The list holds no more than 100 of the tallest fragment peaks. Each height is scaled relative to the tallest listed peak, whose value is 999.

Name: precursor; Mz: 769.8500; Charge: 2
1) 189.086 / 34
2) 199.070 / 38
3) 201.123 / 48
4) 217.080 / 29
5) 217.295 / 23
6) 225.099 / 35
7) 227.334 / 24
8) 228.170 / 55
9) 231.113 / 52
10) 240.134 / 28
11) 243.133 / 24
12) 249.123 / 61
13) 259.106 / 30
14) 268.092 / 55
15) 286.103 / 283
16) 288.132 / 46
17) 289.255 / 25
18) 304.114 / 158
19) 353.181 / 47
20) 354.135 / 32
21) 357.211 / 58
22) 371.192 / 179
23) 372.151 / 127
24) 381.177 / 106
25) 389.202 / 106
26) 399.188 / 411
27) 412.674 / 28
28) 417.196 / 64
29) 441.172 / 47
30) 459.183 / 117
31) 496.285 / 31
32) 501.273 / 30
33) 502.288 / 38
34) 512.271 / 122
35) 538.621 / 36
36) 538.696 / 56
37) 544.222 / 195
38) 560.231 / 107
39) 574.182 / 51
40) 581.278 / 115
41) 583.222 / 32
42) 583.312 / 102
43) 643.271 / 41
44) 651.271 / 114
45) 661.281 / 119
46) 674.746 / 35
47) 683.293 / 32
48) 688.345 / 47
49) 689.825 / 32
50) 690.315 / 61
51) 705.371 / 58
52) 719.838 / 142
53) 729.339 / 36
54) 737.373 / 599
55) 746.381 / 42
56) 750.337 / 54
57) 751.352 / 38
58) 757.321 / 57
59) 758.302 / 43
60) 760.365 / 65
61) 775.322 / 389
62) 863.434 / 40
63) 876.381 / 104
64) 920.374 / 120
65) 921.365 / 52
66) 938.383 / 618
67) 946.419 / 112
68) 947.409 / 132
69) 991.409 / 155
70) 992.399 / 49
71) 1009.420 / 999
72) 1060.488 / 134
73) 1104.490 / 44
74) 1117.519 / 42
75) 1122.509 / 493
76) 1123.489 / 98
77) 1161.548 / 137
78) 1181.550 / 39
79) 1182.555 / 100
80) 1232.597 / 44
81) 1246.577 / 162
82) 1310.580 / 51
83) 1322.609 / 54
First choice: ESSLLAYNTTSHTD
Assignment confidence: 99%
Elemental formula: C64H99N17O27; Calculated mass: 1537.6896 Da; Mass error: -2.7 ppm; Backbone bonds with an ion: 10 of 13; Source protein: Friend leukemia integration 1 transcription factor (FLI1, Q01543); Residues: 196-209; Species: Homo sapiens; Precursor neutral mass: 1537.685 Da
Assignments:
| m/z | ion |
|---|---|
| 1009.420 | y9 |
| 938.383 | y8 |
| 1122.509 | y10 |
| 399.188 | b4-H2O |
| 775.322 | y7 |
| 286.103 | b3-H2O |
| 304.114 | b3 |
| 991.409 | y9-H2O |
| 372.151 | y3 |
| 512.271 | b5-H2O |
| 920.374 | y8-H2O |
| 661.281 | y6 |
| 459.183 | y4 |
| 560.231 | y5 |
| 389.202 | a4 |
| 583.312 | b6-H2O |
| 417.196 | b4 |
| 1322.609 | y12 |
| 921.365 | y8-NH3 |
| 992.399 | y9-NH3 |
| 201.123 | internal SL |
| 441.172 | y4-H2O |
| 1104.490 | y10-H2O |
| 758.302 | y7-NH3 |
| 643.271 | y6-H2O |
| 199.070 | b2-H2O |
| 225.099 | internal SH |
| 189.086 | a2 |
| 217.080 | b2 |

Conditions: The sample derives from Homo sapiens. Sample details: material: exosomes (extracellular vesicles) from AML blasts; clinical group: acute myeloid leukemia; method: LC-MS/MS, Q Exactive. Note that fragmentation was by HCD.